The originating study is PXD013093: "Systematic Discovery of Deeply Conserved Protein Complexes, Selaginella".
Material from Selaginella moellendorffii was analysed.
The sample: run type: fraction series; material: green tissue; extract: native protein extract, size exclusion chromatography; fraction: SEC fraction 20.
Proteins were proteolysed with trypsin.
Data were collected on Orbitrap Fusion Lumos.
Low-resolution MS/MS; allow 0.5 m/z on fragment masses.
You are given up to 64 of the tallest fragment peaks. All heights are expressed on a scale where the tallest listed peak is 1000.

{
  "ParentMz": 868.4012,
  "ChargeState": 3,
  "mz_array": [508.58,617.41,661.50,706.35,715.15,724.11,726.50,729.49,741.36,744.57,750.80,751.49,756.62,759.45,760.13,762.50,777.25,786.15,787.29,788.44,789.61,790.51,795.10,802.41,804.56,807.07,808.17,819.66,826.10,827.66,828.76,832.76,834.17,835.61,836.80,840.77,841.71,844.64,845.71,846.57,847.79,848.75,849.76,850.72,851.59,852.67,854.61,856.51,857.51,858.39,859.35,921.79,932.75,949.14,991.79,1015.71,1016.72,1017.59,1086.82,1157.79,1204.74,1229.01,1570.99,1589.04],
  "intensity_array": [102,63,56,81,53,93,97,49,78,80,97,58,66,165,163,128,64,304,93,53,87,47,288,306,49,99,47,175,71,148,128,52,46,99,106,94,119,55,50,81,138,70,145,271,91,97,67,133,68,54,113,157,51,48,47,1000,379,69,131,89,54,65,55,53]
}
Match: EEEATTTPAASSEAAAAPEPTSEEVK
Confidence: fairly high
PTMs: none
Formula: C107H171N27O48
Calculated monoisotopic mass: 2602.1770 Da
Bonds covered: 7 of 25
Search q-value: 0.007
Neutral mass: 2602.182 Da
Interpreted peaks: 508.58 -> y9^2+, 661.50 -> b6, 724.11 -> b15^2+, 744.57 -> b7-H2O, 759.45 -> b16^2+, 762.50 -> b7, 786.15 -> b17-H2O^2+, 789.61 -> y7, 790.51 -> y7 isotope, 795.10 -> b17^2+, 859.35 -> b8, 921.79 -> y19^2+, 1015.71 -> y9, 1016.72 -> y9 isotope, 1086.82 -> y10, 1157.79 -> y11, 1589.04 -> b17